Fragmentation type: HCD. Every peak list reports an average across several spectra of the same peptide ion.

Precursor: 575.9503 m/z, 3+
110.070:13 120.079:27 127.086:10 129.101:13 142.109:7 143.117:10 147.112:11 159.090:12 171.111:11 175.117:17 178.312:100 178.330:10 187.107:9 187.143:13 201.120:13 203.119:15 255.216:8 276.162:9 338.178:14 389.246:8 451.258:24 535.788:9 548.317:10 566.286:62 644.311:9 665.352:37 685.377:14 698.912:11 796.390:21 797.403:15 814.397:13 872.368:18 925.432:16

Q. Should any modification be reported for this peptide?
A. The answer is yes: deamidation on N12.

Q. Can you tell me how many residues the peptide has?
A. The peptide is 15 residues long.

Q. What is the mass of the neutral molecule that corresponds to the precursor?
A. Multiplying (m/z − 1.00728) by 3 gives a neutral mass of 1724.829 Da.

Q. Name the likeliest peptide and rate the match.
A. VATLEDATEMVN(deam)LYR, 99%

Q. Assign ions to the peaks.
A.
175.12,y1
338.18,y2
451.26,y3
566.29,y4
665.35,y5
796.39,y6
925.43,y7
171.11,b2
143.12,a2
797.40,y6 13C

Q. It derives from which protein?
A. 2-oxoglutarate dehydrogenase E1 component (sucA, P0AFG3), residues 496 to 510.

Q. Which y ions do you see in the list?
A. y1, y2, y3, y4, y5, y6 and y7.

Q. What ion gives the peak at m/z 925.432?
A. Identity of m/z 925.432: y7 - the last 7 residues (EMVNLYR), charge 1+.